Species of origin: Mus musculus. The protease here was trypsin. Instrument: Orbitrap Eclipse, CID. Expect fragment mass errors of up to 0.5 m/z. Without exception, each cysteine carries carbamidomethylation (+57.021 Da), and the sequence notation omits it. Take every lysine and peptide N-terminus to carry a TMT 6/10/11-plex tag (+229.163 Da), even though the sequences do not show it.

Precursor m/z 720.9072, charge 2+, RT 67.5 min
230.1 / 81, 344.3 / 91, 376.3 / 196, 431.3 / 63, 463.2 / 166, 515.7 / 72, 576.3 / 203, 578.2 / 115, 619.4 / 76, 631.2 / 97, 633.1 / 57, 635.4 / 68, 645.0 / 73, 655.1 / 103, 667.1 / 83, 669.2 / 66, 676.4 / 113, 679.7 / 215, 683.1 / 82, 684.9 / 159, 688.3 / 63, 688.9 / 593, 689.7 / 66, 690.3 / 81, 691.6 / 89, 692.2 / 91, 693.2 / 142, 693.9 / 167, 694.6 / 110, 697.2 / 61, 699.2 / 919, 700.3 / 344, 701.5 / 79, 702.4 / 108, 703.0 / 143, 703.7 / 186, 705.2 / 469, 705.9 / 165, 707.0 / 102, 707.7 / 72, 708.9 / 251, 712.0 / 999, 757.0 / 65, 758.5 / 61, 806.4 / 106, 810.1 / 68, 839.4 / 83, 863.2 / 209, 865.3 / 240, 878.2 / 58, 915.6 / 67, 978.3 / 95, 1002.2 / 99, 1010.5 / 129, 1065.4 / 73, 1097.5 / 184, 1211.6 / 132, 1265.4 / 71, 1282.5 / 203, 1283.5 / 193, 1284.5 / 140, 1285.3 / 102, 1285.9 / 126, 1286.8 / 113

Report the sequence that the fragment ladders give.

With a charge of 2+, the precursor at m/z 720.9072 amounts to 1439.800 Da as a neutral molecule.

With water plus a proton (19.018) as the starting point, the y ladder from the C-terminus reads:
y1 376.3: +357.3 = K(+229.16)
y2 463.2: +86.9 = S
y3 576.3: +113.1 = L/I
y4 705.2: +128.9 = E
y5 806.4: +101.2 = T
y6 863.2: +56.8 = G
y7 1010.5: +147.3 = F
y8 1097.5: +87.0 = S
How far from the last y ion to MH+? 343.3 = N with the terminal +229.16

b series, reading in from the N-terminus, initial value a proton (1.007):
b2 431.3: +430.3 = a gap that fits N + S, after taking off the terminal +229.16 (order open)
b3 578.2: +146.9 = F
b4 635.4: +57.2 = G
b6 865.3: +229.9 = a gap that fits D + D, or E + T, or M + V (order open)
b7 978.3: +113.0 = L/I
b8 1065.4: +87.1 = S
Final b -> MH+ less water: 357.4 = K(+229.16)

This spectrum was matched to NSFGTELSK, which has a computed mass of 1439.803 Da. Note that the steps do not separate L from I.

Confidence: 99%
Fragment annotation: 344.3: b(1) or y(4)-H2O(2+), 376.3: y(1), 431.3: b(2), 463.2: y(2), 576.3: y(3), 578.2: b(3), 635.4: b(4), 688.3: y(4)-NH3, 705.2: y(4), 712.0: precursor-H2O(2+), 806.4: y(5), 863.2: y(6), 865.3: b(6), 978.3: b(7), 1010.5: y(7), 1065.4: b(8), 1097.5: y(8)